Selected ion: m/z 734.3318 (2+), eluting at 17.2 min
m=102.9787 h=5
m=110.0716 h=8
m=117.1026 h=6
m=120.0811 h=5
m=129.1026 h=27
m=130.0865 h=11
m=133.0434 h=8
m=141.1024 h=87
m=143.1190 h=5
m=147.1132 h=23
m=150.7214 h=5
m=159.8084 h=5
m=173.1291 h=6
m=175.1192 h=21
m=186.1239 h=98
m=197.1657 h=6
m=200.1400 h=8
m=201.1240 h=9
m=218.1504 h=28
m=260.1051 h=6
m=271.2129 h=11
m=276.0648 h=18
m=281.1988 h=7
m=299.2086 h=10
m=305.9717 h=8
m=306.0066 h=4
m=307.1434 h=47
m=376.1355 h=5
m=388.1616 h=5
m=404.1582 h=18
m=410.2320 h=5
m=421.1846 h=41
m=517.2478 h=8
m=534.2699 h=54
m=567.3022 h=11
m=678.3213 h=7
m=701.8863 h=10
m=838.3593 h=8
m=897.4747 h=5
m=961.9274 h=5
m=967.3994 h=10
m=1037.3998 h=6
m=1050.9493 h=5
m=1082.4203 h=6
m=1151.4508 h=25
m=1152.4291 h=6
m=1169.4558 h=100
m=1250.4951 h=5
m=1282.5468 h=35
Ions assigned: [(147.11, "y1"), (218.15, "y2"), (678.32, "y6"), (838.36, "y7"), (967.40, "y8"), (1082.42, "y9"), (1169.46, "y10"), (1282.55, "y11"), (186.12, "b1"), (299.21, "b2"), (1037.40, "b8"), (1151.45, "b9"), (129.10, "y1-H2O"), (130.09, "y1-NH3"), (200.14, "y2-H2O"), (201.12, "y2-NH3"), (1152.43, "y10-NH3"), (281.20, "b2-H2O"), (271.21, "a2"), (133.04, "imm C(cam)")]
Putative IDs:
#1 (cam)-KLSDEC(cam)C(cam)SNVAK: 0.55
#2 K(cam)LSDEC(cam)C(cam)SNVAK: 0.35
From protein: Ferrous iron transport protein B (feoB, Q18C39); Protein positions: 282-293; Organism: Clostridioides difficile; Precursor neutral mass: 1466.649 Da

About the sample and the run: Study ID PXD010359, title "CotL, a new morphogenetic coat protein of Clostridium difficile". Derived from Clostridioides difficile 630. The study characterises CotL, a spore coat protein of Clostridioides difficile needed for assembly of the spore coat and exosporium. Shotgun proteomics of purified spores was used to identify spore proteins. Only one run, from strain 630 spores, is deposited here. The sample: strain: 630; material: spores; extract: total spore proteins, urea 8 M. Proteolytic enzyme: trypsin. Precursors were fragmented using HCD; instrument: Q Exactive HF.